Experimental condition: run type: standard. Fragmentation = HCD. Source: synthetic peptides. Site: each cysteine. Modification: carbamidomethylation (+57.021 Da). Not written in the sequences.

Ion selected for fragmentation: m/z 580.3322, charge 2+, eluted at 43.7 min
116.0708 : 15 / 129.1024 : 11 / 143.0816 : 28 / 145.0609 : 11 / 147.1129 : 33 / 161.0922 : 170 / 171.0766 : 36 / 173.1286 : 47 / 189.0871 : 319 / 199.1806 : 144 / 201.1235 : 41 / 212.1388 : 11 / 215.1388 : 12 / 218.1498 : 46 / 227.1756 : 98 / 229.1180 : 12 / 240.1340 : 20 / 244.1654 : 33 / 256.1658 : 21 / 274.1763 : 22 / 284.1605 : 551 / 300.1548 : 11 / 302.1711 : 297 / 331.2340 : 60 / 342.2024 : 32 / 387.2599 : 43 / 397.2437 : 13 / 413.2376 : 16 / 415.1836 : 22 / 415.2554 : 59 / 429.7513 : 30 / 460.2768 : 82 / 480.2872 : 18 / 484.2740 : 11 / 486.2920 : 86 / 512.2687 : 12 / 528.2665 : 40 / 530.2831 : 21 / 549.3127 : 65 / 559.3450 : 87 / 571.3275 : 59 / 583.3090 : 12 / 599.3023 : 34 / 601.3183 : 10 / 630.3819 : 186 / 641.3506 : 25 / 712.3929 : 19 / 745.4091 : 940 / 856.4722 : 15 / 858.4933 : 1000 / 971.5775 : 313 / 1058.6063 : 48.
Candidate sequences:
* TSIIDAVELAK (confidence 99%)
Chemical formula: C51H90N12O18
Precursor mass error: +0.2 ppm
Intensity explained: 92%
Bonds covered: 10 of 10
Labelled peaks: 129.1024 is y1-H2O, 147.1129 is y1, 161.0922 is a2, 171.0766 is b2-H2O, 189.0871 is b2, 199.1806 is II-CO internal, 201.1235 is y2-NH3, 218.1498 is y2, 227.1756 is II internal, 229.1180 is ID internal, 274.1763 is a3, 284.1605 is b3-H2O, 300.1548 is IDA internal, 302.1711 is b3, 331.2340 is y3, 342.2024 is IID internal, 387.2599 is a4, 397.2437 is b4-H2O, 413.2376 is IIDA internal, 415.1836 is DAVE internal, 415.2554 is b4, 429.7513 is y8++, 460.2768 is y4, 486.2920 is y9++, 512.2687 is b5-H2O, 530.2831 is b5, 559.3450 is y5, 571.3275 is precursor-H2O++, 583.3090 is b6-H2O, 601.3183 is b6, 630.3819 is y6, 745.4091 is y7, 858.4933 is y8, 971.5775 is y9, 1058.6063 is y10